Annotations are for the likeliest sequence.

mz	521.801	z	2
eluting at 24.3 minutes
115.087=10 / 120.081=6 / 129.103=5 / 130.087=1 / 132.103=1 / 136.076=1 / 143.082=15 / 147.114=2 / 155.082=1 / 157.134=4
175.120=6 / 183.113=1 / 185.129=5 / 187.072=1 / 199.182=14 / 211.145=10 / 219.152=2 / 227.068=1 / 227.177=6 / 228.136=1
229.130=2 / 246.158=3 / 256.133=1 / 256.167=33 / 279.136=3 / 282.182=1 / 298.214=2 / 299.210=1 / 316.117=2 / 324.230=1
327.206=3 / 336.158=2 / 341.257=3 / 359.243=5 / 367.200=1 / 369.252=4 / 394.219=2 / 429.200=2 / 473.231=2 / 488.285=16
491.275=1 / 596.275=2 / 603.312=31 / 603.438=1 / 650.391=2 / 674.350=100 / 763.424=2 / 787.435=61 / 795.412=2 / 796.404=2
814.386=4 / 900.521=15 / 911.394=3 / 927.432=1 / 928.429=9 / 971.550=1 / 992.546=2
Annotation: a2 (115.09), b2 (143.08), internal AL-CO (157.13), y1 (175.12), internal AL (185.13), internal AD (187.07), internal LL-CO (199.18), internal LL (227.18), y2-NH3 (229.13), y2 (246.16), b3 (256.17), internal ALL (298.21), internal ADE (316.12), a4 (341.26), y3 (359.24), b4 (369.25), y7++ (394.22), internal LADE (429.20), y4 (488.29), y5 (603.31), y6 (674.35), y7 (787.44), y8 (900.52), y9 (971.55)
Putative IDs:
1) AALLADEIAR (confidence 99%)
Modified residues: none; Chemical formula: C45H79N13O15; Calculated mass: 1041.5819 Da; Matched intensity: 81%; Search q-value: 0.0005; Neutral mass: 1041.587 Da

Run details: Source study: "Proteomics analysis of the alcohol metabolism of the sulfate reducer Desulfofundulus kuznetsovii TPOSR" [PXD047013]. The origin of the sample is Desulfofundulus sp. TPOSR. Conditions of this sample: strain: TPOSR (DSM 110707); genome: GCF_011393055.1; material: cells; time: mid-exponential phase. The proteins were cleaved with trypsin. The mass spectrometer used was Orbitrap Exploris 480, with HCD as the fragmentation method.